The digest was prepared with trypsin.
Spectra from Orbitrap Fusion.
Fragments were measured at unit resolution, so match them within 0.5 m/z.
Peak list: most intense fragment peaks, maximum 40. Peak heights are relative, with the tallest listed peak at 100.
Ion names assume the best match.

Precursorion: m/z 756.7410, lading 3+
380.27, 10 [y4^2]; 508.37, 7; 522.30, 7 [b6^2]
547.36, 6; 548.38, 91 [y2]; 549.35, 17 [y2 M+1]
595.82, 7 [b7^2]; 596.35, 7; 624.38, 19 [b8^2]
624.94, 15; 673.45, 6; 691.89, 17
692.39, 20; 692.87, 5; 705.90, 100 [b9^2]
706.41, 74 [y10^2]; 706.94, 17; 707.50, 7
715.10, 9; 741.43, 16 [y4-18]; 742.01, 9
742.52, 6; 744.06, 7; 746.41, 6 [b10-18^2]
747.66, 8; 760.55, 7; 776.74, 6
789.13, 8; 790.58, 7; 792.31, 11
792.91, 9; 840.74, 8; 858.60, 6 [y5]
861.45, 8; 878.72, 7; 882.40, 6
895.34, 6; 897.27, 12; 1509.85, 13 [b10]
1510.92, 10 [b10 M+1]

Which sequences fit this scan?
1) (+304.21)-WHQTADFGYVPNPK(+304.21) (confident)

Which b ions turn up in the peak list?
b6, b7, b8, b9 and b10.

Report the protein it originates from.
Sialate O-acetylesterase (EGK_07044, G7NCV8), residues 393 to 406 (not unique: other genes encoding it, 1).

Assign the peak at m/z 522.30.
That peak, m/z 522.30, is b6^2: the first 6 residues (WHQTAD), charge 2+.

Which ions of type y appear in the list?
y2, y4, y5 and y10.